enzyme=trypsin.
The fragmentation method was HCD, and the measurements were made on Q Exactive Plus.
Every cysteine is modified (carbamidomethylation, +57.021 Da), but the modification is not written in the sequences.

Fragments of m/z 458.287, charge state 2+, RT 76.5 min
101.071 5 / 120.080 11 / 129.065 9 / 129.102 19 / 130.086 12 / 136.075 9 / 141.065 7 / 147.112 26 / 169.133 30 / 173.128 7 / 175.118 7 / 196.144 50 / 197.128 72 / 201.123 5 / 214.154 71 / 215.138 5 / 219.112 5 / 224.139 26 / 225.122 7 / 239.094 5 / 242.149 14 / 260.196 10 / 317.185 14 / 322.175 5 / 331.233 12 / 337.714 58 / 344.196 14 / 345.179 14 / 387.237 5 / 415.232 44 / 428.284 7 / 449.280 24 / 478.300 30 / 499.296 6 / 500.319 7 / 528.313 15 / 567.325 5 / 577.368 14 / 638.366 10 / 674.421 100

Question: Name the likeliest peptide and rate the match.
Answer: QLPVFAIK
Conf.: almost certain

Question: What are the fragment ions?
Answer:
* 101.071 = a1
* 120.080 = imm F
* 129.102 = y1-H2O
* 130.086 = y1-NH3
* 147.112 = y1
* 169.133 = PV-CO internal
* 197.128 = PV internal
* 214.154 = a2
* 219.112 = FA internal
* 224.139 = b2-H2O
* 225.122 = b2-NH3
* 242.149 = b2
* 260.196 = y2
* 322.175 = b3-NH3
* 331.233 = y3
* 337.714 = y6++
* 344.196 = PVF internal
* 415.232 = PVFA internal
* 449.280 = precursor-H2O++
* 478.300 = y4
* 528.313 = PVFAI internal
* 567.325 = b5-H2O
* 577.368 = y5
* 638.366 = b6-H2O
* 674.421 = y6

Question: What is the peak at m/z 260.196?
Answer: Peak m/z 260.196 -> y2: the last 2 residues (IK), charge 1+.

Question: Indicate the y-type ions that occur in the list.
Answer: y1, y2, y3, y4, y5 and y6.

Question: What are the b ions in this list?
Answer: b2.